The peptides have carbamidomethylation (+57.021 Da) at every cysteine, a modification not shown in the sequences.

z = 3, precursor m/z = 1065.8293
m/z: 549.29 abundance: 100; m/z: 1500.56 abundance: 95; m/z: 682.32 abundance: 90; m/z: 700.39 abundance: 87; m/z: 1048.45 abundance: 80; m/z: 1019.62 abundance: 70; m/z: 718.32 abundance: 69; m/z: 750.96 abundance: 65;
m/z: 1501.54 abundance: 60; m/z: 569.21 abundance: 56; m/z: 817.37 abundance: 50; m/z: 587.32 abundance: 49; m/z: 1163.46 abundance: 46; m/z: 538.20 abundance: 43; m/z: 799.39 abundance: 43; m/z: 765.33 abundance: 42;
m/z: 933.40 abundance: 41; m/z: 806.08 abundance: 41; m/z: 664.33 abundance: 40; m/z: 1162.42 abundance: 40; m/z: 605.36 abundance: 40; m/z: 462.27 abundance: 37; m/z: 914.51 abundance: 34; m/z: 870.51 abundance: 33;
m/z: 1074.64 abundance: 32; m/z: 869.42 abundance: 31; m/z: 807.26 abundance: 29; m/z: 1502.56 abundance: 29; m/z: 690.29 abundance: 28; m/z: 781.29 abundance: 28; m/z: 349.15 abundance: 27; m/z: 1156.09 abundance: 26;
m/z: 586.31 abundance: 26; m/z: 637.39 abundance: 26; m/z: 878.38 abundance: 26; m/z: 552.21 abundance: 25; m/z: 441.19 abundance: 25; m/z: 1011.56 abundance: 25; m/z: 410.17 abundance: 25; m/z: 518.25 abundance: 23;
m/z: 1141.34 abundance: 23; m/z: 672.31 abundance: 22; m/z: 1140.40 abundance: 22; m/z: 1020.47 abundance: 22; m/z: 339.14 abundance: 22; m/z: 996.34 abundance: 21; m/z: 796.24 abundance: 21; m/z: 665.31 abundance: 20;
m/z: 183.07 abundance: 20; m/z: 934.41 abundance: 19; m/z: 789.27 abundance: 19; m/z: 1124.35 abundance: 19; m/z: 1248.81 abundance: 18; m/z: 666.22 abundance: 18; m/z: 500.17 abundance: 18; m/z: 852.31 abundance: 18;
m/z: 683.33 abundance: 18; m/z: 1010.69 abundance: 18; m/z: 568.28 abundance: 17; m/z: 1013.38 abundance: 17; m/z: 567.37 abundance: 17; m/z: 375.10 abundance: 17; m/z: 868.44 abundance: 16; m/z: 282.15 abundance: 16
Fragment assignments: no assignments
Assignment: not identified

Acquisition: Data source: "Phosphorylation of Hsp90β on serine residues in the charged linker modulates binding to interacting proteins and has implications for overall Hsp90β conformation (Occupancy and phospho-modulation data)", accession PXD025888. Source species: Homo sapiens. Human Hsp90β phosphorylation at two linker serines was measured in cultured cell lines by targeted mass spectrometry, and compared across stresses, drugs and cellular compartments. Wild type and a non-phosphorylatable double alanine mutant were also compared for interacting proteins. The instrument was Orbitrap Fusion. Fragments were measured at unit resolution, so match them within 0.5 m/z.